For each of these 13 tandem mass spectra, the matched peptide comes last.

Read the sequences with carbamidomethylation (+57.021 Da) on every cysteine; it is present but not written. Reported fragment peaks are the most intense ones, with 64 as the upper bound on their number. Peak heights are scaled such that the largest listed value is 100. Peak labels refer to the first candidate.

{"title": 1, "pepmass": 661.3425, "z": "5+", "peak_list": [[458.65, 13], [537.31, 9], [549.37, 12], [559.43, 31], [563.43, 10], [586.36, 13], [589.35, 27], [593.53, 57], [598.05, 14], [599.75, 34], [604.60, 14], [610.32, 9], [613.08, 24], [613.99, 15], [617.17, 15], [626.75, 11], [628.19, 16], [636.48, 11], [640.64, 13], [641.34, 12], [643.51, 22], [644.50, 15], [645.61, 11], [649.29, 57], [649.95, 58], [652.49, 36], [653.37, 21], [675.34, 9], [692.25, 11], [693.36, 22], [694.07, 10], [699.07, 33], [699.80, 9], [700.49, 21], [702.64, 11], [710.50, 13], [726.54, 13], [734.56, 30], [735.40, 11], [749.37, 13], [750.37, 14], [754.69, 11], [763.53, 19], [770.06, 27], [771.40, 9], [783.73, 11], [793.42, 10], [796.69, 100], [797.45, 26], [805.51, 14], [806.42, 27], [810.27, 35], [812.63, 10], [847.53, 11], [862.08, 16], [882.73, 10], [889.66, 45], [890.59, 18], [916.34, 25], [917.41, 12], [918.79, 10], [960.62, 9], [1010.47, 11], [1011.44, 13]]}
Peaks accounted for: y_11++ = 599.75 | y_12++ +V = 649.29 | y_13++ +V = 699.07 | y_14++ +A = 734.56 | y_16++ +AA = 805.51 | y_18++ +PA = 889.66 | y_18+++ = 593.53 | y_20++ +AA = 960.62 | b_6 = 675.34 | b_8 +LQ = 916.34 | b_15++ = 763.53 | b_17++ +PA = 847.53 | b_19++ +AA = 918.79 | b_8 iso1 = 917.41
Candidate: KTDNSELQPLVSAAAPAAAAVVTQDDHGSPTIK (confidence 90%)
Error: -0.9 ppm | Backbone bonds with an ion: 9 of 32

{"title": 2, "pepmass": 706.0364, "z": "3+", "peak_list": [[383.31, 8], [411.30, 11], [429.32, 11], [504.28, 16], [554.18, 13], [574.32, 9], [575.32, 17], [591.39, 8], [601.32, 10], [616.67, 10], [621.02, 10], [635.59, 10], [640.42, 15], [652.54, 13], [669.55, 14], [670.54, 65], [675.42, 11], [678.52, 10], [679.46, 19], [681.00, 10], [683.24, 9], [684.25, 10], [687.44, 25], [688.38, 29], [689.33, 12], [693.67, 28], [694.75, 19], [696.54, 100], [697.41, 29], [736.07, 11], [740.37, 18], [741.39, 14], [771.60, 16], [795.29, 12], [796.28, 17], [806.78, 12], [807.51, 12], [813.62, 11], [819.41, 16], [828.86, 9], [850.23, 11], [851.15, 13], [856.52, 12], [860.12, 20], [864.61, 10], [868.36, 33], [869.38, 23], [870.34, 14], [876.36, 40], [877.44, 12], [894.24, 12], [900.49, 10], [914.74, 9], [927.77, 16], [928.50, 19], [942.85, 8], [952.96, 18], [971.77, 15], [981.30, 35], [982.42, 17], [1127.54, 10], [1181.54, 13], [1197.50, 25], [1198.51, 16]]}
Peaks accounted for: y_4 = 504.28 | y_5 +A = 575.32 | y_7 +DE = 819.41 | y_8 +G = 876.36 | y_15++ = 860.12 | b_6 = 640.42 | b_10 = 1127.54 | b_11++ +L = 621.02 | b_14++ +GDE = 771.60 | b_18++ = 971.77 | y_8 iso1 = 877.44
Candidate: IGNIEIKDIMLGDEASELR (confidence 99%)
Error: -0.4 ppm | Backbone bonds with an ion: 8 of 18

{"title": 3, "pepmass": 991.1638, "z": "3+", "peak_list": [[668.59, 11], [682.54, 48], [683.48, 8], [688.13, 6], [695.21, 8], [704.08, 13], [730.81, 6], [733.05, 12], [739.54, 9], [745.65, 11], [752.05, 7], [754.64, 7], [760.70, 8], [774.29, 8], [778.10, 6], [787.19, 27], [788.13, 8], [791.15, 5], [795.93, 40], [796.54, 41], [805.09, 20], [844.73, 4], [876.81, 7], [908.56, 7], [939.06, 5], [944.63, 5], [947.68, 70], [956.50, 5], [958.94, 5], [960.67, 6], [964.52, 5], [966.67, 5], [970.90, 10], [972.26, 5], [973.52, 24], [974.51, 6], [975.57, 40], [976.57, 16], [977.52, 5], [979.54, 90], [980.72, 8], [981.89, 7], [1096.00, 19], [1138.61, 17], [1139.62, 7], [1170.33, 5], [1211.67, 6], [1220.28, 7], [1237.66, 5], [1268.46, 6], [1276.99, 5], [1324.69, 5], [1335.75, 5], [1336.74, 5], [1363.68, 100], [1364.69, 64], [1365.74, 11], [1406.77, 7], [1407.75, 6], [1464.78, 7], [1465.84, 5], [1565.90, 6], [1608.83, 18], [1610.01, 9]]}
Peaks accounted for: y_9 = 975.57 | y_10 +Y = 1138.61 | y_12 +PQ = 1363.68 | y_12++ = 682.54 | y_13 +T = 1464.78 | y_13++ = 733.05 | y_14 +T = 1565.90 | b_13 = 1335.75 | b_13++ = 668.59 | b_14 +A = 1406.77 | b_14++ = 704.08 | b_15++ +T = 754.64 | b_16 +T = 1608.83 | b_16++ = 805.09 | b_23++ = 1220.28 | b_15-H2O++ = 745.65 | b_16-H2O++ = 795.93 | b_21-H2O++ = 1096.00 | y_9 iso1 = 976.57 | y_10 iso1 = 1139.62 | b_13 iso1 = 1336.74 | y_12 iso1 = 1364.69 | b_14 iso1 = 1407.75 | y_13 iso1 = 1465.84 | b_16 iso1 = 1610.01
Candidate: GTLQGHGGWVTQIATTPQYPDMVLSASR (confidence 90%)
Error: +1.3 ppm | Backbone bonds with an ion: 7 of 27

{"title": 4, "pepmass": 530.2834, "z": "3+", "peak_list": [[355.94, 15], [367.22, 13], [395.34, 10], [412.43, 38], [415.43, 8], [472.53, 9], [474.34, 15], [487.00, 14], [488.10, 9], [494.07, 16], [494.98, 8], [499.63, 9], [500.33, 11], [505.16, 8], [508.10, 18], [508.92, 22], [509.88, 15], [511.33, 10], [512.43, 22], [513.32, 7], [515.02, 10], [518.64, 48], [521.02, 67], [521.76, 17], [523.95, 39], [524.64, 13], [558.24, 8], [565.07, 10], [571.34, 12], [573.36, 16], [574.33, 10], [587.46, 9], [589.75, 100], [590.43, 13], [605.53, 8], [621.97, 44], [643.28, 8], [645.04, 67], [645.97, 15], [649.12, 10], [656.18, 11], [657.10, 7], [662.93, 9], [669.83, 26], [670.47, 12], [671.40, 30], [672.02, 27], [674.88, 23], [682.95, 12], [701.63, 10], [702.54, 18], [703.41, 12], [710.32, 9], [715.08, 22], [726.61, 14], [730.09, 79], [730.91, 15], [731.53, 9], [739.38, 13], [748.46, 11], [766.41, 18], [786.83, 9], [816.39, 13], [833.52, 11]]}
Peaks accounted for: y_6 = 702.54 | y_10++ = 565.07 | y_11++ +N = 621.97 | y_13++ +SV = 715.08 | p-H2O+++ = 524.64
Candidate: CSVNLANKLEELAK (confidence 99%)
Error: -0.4 ppm | Backbone bonds with an ion: 4 of 13

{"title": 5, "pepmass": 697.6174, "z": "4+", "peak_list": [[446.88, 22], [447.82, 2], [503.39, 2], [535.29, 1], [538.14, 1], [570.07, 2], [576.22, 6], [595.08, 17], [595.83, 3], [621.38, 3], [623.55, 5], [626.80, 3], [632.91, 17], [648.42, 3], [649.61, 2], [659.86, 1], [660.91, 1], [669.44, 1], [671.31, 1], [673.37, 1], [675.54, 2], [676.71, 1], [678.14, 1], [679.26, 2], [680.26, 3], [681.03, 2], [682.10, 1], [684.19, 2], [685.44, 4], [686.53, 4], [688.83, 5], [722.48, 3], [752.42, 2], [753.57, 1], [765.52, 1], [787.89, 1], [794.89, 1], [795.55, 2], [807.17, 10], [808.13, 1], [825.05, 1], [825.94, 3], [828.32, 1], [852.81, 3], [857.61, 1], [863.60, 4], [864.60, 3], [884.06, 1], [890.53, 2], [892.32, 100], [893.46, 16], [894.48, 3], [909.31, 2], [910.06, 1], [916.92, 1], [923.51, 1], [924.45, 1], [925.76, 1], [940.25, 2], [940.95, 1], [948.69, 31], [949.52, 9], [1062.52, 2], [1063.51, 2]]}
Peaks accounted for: y_6 = 648.42 | y_8 +PF = 892.32 | y_8++ = 446.88 | y_10 +GI = 1062.52 | b_12++ = 685.44 | b_15++ +DQL = 863.60 | b_16+++ +G = 595.08 | b_17++ +I = 948.69 | b_17+++ = 632.91 | b_14++ or b_7 = 807.17 | y_8 iso1 = 893.46 | y_10 iso1 = 1063.51
Candidate: KVVDYTTAKEYADQLGIPFLETSAK (confidence 99%)
Error: +1.0 ppm | Backbone bonds with an ion: 5 of 24

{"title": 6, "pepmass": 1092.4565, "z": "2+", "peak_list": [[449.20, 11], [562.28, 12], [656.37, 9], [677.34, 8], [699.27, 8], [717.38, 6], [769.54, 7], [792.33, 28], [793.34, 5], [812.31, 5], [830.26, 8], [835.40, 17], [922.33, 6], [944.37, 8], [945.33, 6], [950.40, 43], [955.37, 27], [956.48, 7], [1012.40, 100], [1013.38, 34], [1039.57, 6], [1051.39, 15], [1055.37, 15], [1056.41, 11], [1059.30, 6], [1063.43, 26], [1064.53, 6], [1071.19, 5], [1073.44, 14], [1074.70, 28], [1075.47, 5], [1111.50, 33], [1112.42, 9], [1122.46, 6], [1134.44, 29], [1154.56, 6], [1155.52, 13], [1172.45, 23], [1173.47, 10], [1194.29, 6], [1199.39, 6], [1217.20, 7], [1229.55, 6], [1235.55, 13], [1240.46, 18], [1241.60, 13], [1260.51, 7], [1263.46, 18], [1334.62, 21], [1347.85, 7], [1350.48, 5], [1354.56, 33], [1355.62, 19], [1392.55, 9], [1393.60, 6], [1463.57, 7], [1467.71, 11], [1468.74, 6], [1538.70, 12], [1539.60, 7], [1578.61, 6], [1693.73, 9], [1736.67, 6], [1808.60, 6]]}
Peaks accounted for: y_4 = 449.20 | y_5 +I = 562.28 | y_6 +D = 677.34 | y_7 +D = 792.33 | y_8 +Y = 955.37 | y_9 +G = 1012.40 | y_10 +V = 1111.50 | y_11 +E = 1240.46 | y_12 +N = 1354.56 | y_13 +L = 1467.71 | y_14 +A = 1538.70 | b_6 = 717.38 | b_7 +L = 830.26 | b_8 +N = 944.37 | b_9 +E = 1073.44 | b_10 +V = 1172.45 | b_11 +G = 1229.55 | b_12 +Y = 1392.55 | b_6-H2O = 699.27 | b_7-H2O = 812.31 | b_9-H2O = 1055.37 | b_10-H2O = 1154.56 | b_10-NH3 = 1155.52 | y_7 iso1 = 793.34 | y_8 iso1 = 956.48 | y_9 iso1 = 1013.38 | y_10 iso1 = 1112.42 | b_10 iso1 = 1173.47 | y_11 iso1 = 1241.60 | y_12 iso1 = 1355.62 | b_12 iso1 = 1393.60 | y_13 iso1 = 1468.74 | y_14 iso1 = 1539.60
Candidate: EEEEEALNEVGYDDIGGCR (confidence 99%)
Error: +1.1 ppm | Backbone bonds with an ion: 11 of 18

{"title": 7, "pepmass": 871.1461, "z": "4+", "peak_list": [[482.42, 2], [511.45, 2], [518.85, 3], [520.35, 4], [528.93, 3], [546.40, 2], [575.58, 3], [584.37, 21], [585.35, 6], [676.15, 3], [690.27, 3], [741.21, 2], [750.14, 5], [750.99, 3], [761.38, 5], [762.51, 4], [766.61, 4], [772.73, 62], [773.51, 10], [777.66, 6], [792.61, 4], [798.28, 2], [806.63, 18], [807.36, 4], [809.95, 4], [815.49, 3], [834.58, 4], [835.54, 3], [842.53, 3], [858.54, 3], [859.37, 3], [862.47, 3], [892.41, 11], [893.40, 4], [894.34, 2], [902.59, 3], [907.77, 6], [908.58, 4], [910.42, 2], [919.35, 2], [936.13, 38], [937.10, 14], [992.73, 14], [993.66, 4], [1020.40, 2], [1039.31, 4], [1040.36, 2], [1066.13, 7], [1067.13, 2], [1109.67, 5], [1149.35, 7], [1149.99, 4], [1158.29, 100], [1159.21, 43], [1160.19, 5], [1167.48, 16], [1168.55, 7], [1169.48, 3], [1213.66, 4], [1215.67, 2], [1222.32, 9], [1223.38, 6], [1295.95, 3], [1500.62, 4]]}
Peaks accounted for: y_7 = 842.53 | y_17++ = 936.13 | y_18++ +L = 992.73 | y_19++ +F = 1066.13 | y_20++ +S = 1109.67 | y_21++ +P = 1158.29 | y_21+++ = 772.73 | y_22++ +Q = 1222.32 | b_6 = 761.38 | b_7 +M = 892.41 | b_9 +FQ = 1167.48 | b_9++ = 584.37 | b_13++ = 806.63 | b_7 iso1 = 893.40 | b_9 iso1 = 1168.55
Candidate: FRCPEAMFQPSFLGMESSGIHETSYNSIMK (confidence 90%)
Error: -1.7 ppm | Backbone bonds with an ion: 9 of 29

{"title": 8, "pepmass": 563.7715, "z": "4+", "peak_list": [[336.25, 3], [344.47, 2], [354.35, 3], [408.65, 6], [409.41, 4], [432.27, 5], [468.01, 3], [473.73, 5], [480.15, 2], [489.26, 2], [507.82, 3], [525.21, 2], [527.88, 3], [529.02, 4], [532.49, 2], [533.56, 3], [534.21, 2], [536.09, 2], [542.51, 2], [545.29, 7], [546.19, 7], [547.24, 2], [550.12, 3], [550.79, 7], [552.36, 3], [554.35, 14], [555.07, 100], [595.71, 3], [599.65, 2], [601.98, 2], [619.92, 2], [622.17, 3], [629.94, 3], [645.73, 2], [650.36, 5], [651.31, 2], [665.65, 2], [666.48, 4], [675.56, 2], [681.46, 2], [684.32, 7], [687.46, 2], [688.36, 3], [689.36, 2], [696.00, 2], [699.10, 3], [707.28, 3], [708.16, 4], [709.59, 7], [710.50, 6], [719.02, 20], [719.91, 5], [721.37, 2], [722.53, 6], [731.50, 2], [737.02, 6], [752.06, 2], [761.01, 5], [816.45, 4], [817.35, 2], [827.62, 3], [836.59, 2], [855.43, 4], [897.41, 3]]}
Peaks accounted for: y_3 +QER = 432.27 | y_6 +GSM = 707.28 | y_13++ = 719.02 | b_7 = 688.36 | b_8 +Q = 816.45 | y_4-H2O = 545.29 | y_10-H2O++ = 554.35 | b_11-H2O++ or y_10-NH3++ = 555.07 | b_8 iso1 = 817.35
Candidate: IPSAVGYQPTLATDMGSMQER (confidence 90%)
Error: -2.0 ppm | Backbone bonds with an ion: 4 of 20

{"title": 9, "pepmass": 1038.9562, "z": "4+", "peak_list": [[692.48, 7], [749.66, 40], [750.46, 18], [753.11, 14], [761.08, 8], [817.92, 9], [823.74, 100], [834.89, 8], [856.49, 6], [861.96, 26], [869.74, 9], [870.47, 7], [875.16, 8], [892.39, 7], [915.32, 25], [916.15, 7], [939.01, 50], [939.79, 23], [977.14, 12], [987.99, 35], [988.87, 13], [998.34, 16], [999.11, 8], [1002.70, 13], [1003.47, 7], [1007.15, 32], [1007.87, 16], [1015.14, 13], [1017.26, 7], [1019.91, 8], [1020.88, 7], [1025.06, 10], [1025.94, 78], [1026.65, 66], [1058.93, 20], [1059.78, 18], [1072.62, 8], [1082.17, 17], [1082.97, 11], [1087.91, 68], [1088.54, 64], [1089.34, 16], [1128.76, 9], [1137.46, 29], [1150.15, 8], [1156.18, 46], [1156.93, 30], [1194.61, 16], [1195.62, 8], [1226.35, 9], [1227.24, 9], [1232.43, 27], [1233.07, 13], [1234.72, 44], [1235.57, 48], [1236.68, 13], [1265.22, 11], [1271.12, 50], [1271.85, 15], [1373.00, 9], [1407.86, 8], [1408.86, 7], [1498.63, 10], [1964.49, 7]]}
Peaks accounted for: y_12++ = 692.48 | y_13++ +H = 761.08 | y_19++ = 1128.76 | y_21++ +PD = 1234.72 | y_21+++ = 823.74 | y_22+++ +D = 861.96 | y_23+++ +C = 915.32 | y_24++ +A = 1407.86 | y_24+++ = 939.01 | y_25+++ +F = 987.99 | y_26+++ +N = 1025.94 | y_27+++ +V = 1058.93 | y_28+++ +S = 1087.91 | y_30+++ +GF = 1156.18 | y_31+++ +D = 1194.61 | y_32+++ +N = 1232.43 | b_9 = 892.39
Candidate: GASQDNDGFSVNFACDPDNENCAFHFNPRPNEGVVVR (confidence 99%)
Error: +2.0 ppm | Backbone bonds with an ion: 14 of 36

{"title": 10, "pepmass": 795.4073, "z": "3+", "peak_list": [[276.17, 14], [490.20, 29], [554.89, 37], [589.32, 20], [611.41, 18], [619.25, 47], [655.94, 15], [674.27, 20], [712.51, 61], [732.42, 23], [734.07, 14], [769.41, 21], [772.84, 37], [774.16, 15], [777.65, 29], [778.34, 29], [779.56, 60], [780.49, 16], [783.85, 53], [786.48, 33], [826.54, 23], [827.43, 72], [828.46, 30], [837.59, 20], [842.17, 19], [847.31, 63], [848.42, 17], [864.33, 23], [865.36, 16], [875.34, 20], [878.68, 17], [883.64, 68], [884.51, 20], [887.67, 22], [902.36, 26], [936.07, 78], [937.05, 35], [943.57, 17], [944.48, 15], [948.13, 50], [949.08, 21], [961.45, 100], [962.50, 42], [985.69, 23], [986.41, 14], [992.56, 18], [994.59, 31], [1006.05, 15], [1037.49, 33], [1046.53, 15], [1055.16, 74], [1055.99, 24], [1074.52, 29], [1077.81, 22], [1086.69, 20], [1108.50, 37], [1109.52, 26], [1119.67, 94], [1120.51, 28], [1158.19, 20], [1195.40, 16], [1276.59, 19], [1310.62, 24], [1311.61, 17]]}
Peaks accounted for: y_2 +EK = 276.17 | y_4 +DV = 490.20 | y_5 +E = 619.25 | y_6 +I = 732.42 | y_7 +D = 847.31 | y_8 +N = 961.45 | y_9 +L = 1074.52 | y_11 +SD = 1276.59 | y_12++ +A = 674.27 | y_14++ +PL = 779.56 | y_16++ +TD = 887.67 | y_18++ +DV = 994.59 | y_20++ +AI = 1086.69 | b_6 = 611.41 | b_8 +TD = 827.43 | b_10 +PL = 1037.49 | b_11 +A = 1108.50 | b_11++ = 554.89 | b_13 +SD = 1310.62 | b_13++ = 655.94 | b_14++ +L = 712.51 | b_15++ +N = 769.41 | b_17++ +DI = 883.64 | b_18++ +E = 948.13 | b_20++ +DV = 1055.16 | b_21++ +E = 1119.67 | b_12-H2O++ = 589.32 | b_8 iso1 = 828.46 | y_7 iso1 = 848.42 | y_8 iso1 = 962.50 | b_11 iso1 = 1109.52 | b_13 iso1 = 1311.61
Candidate: VLAIDVTDPLASDLNDIEDVEK (confidence 99%)
Error: -0.2 ppm | Backbone bonds with an ion: 14 of 21

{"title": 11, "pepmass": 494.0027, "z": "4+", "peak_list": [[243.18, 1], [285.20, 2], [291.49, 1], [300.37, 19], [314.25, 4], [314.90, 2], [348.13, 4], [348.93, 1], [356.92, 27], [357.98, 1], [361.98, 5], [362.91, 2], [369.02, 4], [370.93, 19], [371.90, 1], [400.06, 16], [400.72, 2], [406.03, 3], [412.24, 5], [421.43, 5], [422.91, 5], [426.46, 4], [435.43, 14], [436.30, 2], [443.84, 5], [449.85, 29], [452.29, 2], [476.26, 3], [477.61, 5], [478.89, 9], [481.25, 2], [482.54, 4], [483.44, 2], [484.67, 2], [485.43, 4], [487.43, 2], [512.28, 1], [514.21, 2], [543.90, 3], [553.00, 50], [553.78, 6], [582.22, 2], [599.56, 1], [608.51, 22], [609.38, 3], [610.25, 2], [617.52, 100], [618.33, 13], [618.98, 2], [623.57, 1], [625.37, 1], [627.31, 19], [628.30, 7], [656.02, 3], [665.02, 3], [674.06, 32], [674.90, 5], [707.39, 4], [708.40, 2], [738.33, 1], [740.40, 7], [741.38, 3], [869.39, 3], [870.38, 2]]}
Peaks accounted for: y_7 = 707.39 | y_10++ +LFH = 553.00 | y_11++ +E = 617.52 | y_12++ +L = 674.06 | y_12+++ = 449.85 | b_4 = 514.21 | b_5 +L = 627.31 | b_6 +L = 740.40 | b_6++ = 370.93 | b_7 +E = 869.39 | b_7++ = 435.43 | y_11-H2O++ = 608.51 | b_5 iso1 = 628.30 | y_7 iso1 = 708.40 | b_6 iso1 = 741.38 | b_7 iso1 = 870.38
Candidate: DNHFLLELFHGPTASFK (confidence 99%)
Error: -1.3 ppm | Backbone bonds with an ion: 5 of 16

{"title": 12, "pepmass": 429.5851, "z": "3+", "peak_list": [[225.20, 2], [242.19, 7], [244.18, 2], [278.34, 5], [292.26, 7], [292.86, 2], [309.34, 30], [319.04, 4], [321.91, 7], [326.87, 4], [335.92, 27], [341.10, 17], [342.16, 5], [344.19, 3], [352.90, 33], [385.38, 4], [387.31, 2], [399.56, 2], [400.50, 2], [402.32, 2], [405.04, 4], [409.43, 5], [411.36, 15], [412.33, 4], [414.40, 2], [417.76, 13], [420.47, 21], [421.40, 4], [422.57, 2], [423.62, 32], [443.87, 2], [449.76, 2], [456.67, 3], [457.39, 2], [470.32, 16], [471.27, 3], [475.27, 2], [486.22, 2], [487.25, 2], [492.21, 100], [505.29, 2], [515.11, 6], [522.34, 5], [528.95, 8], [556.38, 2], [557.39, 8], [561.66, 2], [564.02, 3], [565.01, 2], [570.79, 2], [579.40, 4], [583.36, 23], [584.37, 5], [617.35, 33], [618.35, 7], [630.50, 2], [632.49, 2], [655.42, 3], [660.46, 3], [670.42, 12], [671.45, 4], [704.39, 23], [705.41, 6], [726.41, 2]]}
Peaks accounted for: y_5 = 617.35 | y_5++ = 309.34 | y_6 +S = 704.39 | y_6++ = 352.90 | b_5 = 470.32 | b_6 +L = 583.36 | b_7 +S = 670.42 | b_7++ = 335.92 | b_10++ +IAE = 492.21 | y_4-H2O = 486.22 | p-H2O+++ = 423.62 | b_5 iso1 = 471.27 | b_6 iso1 = 584.37 | y_5 iso1 = 618.35 | b_7 iso1 = 671.45 | y_6 iso1 = 705.41
Candidate: GKGVKLSIAEER (confidence 95%)
Error: -1.5 ppm | Backbone bonds with an ion: 4 of 11

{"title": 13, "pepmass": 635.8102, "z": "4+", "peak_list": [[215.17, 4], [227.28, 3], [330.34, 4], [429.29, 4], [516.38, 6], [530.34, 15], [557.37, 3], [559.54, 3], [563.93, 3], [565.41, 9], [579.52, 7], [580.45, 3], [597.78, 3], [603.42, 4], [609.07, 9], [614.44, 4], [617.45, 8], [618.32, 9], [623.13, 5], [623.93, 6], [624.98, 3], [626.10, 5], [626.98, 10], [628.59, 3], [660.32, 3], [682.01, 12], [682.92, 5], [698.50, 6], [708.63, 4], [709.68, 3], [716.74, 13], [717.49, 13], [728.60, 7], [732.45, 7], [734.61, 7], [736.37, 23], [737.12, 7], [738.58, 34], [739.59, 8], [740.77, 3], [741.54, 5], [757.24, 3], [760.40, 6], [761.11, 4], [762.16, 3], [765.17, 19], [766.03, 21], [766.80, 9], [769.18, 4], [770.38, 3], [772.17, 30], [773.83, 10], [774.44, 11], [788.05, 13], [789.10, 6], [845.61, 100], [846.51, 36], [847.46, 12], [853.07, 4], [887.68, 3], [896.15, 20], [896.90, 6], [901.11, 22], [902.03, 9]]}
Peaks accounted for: y_8++ = 530.34 | y_11++ +CNV = 716.74 | y_12++ +N = 773.83 | y_13+++ +F = 565.41 | y_19+++ = 772.17 | b_2 +LL = 227.28 | b_6 = 617.45 | y_14-H2O++ = 896.15
Candidate: LLLGGYDDFNCNVWDVLKQDR (confidence 99%)
Error: -1.9 ppm | Backbone bonds with an ion: 6 of 20

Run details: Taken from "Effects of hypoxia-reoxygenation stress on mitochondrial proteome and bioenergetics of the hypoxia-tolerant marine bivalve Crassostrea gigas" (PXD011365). The sample under study is from Magallana gigas. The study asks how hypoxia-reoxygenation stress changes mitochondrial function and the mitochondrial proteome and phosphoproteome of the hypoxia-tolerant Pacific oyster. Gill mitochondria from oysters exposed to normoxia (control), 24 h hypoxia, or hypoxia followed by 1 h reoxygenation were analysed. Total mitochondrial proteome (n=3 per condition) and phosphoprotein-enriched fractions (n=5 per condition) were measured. The digestion used trypsin. The fragment scans are low resolution (about ±0.5 m/z).